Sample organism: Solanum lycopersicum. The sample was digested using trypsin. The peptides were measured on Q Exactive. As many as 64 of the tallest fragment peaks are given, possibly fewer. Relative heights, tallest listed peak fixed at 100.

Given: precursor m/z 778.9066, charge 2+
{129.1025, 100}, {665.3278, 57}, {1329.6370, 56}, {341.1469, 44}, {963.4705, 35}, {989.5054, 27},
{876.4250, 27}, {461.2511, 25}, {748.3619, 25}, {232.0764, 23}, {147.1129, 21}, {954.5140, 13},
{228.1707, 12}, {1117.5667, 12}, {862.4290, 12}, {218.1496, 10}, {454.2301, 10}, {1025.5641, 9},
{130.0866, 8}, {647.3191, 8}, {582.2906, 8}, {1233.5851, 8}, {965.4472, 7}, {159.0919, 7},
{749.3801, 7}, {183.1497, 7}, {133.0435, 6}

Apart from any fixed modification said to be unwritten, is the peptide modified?
No reportable modification.

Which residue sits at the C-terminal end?
K, that is, lysine.

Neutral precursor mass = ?
Subtract 1.00728 from the m/z and multiply the result by 2: 1555.799 Da.

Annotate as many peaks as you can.
- 129.1025: y1-H2O
- 130.0866: y1-NH3
- 147.1129: y1
- 159.0919: imm. W
- 218.1496: y2
- 228.1707: b2
- 341.1469: int(PDQ)
- 454.2301: int(PDQL)
- 461.2511: y4
- 582.2906: int(PDQLQ)
- 647.3191: y6
- 665.3278: y12++
- 748.3619: y7
- 876.4250: y8
- 989.5054: y9
- 1117.5667: y10
- 1329.6370: y12

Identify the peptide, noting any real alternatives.
KVPDQLQTADGWAK (99%)